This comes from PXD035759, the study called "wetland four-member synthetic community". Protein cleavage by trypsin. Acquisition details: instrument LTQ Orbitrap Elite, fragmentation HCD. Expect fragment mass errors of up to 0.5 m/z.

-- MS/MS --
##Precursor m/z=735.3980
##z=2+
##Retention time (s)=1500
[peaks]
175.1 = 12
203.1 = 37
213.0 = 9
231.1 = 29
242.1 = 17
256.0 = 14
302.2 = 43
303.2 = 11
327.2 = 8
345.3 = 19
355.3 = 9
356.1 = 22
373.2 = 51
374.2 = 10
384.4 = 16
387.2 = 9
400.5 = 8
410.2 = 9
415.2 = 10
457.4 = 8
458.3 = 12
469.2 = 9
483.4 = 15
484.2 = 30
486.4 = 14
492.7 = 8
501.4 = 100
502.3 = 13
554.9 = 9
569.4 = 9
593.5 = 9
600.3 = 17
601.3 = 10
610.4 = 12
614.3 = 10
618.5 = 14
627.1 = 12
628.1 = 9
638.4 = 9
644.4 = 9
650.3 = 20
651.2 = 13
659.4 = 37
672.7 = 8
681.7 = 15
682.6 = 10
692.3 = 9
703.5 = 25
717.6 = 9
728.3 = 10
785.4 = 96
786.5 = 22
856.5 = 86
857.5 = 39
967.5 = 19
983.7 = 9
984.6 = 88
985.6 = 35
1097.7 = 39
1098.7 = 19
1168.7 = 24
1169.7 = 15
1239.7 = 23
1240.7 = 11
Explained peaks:
175.1	y1
203.1	a2
231.1	b2
302.2	b3
303.2	y2
345.3	a4
355.3	b4-H2O
373.2	b4
374.2	b4 13C
387.2	y3-NH3
458.3	a5
486.4	b5
501.4	y4
502.3	y4 13C
600.3	y5
614.3	b6
728.3	y6
785.4	y7
786.5	y7 13C
856.5	y8
857.5	y8 13C
967.5	y9-NH3
984.6	y9
985.6	y9 13C
1097.7	y10
1098.7	y10 13C
1168.7	y11
1169.7	y11 13C
1239.7	y12
1240.7	y12 13C
Candidate peptides:
  MVAALQAGQVPTQR (99%)
Chemical formula: C62H108N20O19S | Cleavages seen: 11 of 13 | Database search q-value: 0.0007 | From protein: Endoglucanase F (celCCF, P37698) | Protein's organism: Ruminiclostridium cellulolyticum | Measured neutral mass: 1468.781 Da | Specificity: one end was not made by the enzyme | Residues whose order the peaks leave open: M1-V2, P11-T12